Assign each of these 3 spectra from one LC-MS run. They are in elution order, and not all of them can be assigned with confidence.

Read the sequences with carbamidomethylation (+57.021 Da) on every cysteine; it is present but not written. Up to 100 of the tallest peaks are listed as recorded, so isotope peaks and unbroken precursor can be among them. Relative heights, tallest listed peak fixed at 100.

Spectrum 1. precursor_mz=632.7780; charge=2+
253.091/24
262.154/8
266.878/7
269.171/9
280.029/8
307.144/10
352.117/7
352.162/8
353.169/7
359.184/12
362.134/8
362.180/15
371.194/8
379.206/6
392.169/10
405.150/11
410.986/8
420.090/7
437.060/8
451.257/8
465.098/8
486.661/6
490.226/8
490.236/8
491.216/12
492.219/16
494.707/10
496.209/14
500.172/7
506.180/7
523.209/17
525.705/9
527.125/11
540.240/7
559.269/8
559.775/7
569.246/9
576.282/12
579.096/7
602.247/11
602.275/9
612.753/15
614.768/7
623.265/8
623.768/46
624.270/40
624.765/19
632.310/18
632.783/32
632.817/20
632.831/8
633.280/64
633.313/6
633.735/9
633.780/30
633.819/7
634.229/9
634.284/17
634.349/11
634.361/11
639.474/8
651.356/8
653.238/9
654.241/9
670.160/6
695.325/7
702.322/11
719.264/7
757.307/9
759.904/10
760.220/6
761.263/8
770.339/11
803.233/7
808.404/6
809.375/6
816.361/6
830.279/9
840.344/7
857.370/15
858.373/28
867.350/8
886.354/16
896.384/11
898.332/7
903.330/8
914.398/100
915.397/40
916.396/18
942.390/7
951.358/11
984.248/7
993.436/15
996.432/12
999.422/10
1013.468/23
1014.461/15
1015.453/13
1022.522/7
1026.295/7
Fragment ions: 362.180 is b(3)-NH3, 379.206 is b(3), 490.236 is b(4)-H2O, 491.216 is b(4)-NH3, 523.209 is y(4), 623.768 is precursor-H2O++, 624.270 is precursor-H2O++ isotope, 632.783 is precursor++, 757.307 is y(6), 886.354 is y(7)
Best hit: QHLEFSCSEK
Conf.: tentative, 40%
Other possibilities: none of these (tentative, 60%)

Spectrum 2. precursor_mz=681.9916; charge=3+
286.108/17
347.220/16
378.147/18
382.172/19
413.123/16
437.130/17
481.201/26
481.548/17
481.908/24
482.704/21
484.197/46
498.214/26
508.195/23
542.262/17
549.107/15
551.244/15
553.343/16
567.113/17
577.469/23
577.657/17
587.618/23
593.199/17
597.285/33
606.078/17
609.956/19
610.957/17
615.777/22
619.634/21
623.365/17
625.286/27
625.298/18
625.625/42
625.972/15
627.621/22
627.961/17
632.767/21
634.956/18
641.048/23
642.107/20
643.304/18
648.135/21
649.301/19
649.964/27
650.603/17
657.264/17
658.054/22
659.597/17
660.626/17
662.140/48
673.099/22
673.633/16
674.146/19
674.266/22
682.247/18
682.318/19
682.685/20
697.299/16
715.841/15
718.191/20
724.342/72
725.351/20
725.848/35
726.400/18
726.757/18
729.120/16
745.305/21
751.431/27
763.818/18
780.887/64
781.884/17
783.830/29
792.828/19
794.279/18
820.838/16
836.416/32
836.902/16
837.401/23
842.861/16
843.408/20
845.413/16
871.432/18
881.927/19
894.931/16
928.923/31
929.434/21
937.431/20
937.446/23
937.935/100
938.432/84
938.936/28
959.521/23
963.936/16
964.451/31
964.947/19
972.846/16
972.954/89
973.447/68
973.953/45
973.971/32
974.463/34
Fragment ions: 347.220 is y(3), 484.197 is b(5), 597.285 is b(6), 623.365 is y(5), 715.841 is y(12)-NH3++, 724.342 is y(12)++, 751.431 is y(6), 780.887 is y(13)++, 783.830 is b(14)-H2O++, 792.828 is b(14)++, 836.416 is y(14)-H2O++, 836.902 is y(14)-NH3++, 837.401 is y(14)-NH3++ isotope, 845.413 is y(14)++, 928.923 is y(16)-NH3++, 937.446 is y(16)++, 959.521 is y(8), 963.936 is y(17)-H2O++, 964.451 is y(17)-NH3++, 964.947 is y(17)-NH3++ isotope, 972.954 is y(17)++
Best hit: VAD(-h2o)SELACEQAHQYLVTK
Conf.: tentative, 45%
Other possibilities: VADS(-h2o)ELACEQAHQYLVTK (speculative, 35%); VADSE(-h2o)LACEQAHQYLVTK (speculative, 10%)
The site of the modification is ambiguous.

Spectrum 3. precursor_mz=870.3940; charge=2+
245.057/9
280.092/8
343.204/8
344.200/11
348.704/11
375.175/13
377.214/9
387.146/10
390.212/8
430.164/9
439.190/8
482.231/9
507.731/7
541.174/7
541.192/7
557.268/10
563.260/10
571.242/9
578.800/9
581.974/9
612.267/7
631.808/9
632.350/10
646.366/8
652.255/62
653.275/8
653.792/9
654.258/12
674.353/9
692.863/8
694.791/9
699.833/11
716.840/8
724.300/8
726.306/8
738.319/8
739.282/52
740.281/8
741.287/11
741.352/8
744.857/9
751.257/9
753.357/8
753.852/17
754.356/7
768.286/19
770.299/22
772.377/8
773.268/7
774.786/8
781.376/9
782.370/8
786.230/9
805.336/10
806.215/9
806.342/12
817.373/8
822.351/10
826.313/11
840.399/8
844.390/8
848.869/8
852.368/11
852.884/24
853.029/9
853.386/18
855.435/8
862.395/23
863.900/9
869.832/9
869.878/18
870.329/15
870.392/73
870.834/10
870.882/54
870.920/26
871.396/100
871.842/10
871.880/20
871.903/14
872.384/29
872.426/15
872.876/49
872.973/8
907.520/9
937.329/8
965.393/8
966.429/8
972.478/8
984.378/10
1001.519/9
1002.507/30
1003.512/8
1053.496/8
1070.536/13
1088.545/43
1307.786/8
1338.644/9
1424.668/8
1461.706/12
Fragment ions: 280.092 is y(2), 652.255 is y(6), 739.282 is y(7), 740.281 is y(7) isotope, 753.357 is y(14)++, 772.377 is b(15)-H2O++, 781.376 is b(15)++, 852.368 is y(8), 1001.519 is b(9), 1070.536 is b(10)-H2O, 1088.545 is b(10)
Best hit: YALGFQHALSPSTSTC
Conf.: fair, 70%
Other possibilities: none of these (speculative, 30%)

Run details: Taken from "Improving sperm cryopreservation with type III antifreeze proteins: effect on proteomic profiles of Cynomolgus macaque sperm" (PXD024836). Experimental condition: organism: Macaca fascicularis; material: sperm. The peptides come from proteins digested with trypsin. The mass spectrometer was timsTOF Pro.